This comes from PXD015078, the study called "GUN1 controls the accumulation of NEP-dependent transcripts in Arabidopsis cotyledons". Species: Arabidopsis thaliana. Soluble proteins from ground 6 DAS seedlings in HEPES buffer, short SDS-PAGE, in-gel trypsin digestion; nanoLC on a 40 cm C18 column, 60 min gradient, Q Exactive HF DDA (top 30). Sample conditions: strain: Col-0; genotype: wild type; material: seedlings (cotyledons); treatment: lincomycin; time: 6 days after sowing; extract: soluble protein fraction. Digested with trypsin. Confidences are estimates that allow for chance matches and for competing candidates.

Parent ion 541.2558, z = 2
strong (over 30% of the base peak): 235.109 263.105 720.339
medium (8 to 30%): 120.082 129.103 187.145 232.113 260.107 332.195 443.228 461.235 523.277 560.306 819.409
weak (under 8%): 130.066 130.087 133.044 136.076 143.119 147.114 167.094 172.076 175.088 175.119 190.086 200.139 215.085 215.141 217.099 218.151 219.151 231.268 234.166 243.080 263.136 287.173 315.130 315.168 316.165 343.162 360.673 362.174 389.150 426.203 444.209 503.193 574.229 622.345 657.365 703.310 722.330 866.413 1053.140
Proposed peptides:
1. DFVC[+57.0215]VENAK [almost certain]
Molecular formula: C46H72N12O16S; Monoisotopic mass: 1080.4910 Da; Precursor mass error: +5.6 ppm; Share of listed intensity explained: 78%; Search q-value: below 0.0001; Order not fixed by the main ion series: D1-F2
Interpreted peaks: {"F immonium": 120.082, "y1-H2O": 129.103, "y1-NH3": 130.087, "C(cam) immonium": 133.044, "y1": 147.114, "y2-H2O": 200.139, "y2": 218.151, "int(VC[+57.0215]-CO)": 232.113, "a2": 235.109, "int(VC[+57.0215])": 260.107, "b2": 263.105, "int(ENA)": 315.130, "y3-NH3": 315.168, "y3": 332.195, "int(VEN)": 343.162, "y6++": 360.673, "b3": 362.174, "int(C[+57.0215]VE)": 389.150, "y4-H2O": 443.228, "y4-NH3": 444.209, "y4": 461.235, "int(C[+57.0215]VEN)": 503.193, "y5": 560.306, "y6-NH3": 703.310, "y6": 720.339, "y7": 819.409}